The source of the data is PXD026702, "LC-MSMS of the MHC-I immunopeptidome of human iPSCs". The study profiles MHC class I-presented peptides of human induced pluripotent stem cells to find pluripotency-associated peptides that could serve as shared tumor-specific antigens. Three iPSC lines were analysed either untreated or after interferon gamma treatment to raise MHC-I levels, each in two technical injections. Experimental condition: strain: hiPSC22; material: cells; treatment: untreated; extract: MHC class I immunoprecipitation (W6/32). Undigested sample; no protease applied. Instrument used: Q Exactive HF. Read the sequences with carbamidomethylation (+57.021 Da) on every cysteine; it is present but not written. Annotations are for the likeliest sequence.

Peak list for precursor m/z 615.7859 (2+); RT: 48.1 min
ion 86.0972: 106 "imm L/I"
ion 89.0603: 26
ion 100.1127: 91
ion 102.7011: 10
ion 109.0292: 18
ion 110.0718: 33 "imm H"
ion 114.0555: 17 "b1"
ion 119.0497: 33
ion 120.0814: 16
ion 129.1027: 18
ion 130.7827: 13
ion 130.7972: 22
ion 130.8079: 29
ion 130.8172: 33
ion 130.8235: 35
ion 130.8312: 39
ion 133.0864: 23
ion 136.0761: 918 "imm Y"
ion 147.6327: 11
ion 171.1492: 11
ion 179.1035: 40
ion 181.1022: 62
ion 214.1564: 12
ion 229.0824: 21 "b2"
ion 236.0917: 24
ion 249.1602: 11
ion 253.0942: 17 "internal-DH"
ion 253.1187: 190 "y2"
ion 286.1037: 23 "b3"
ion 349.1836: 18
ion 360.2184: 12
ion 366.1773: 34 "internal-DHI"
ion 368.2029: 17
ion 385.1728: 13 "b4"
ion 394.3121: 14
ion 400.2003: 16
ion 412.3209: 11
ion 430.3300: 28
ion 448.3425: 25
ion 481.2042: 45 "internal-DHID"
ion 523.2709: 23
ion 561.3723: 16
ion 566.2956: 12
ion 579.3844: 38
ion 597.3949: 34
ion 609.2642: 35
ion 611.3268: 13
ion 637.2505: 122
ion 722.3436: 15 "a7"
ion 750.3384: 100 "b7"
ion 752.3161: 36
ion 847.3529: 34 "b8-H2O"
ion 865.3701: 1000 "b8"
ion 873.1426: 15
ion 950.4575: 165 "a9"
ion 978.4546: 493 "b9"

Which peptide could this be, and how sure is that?
- (+42.01)-ADGVDHIDIYA (very high)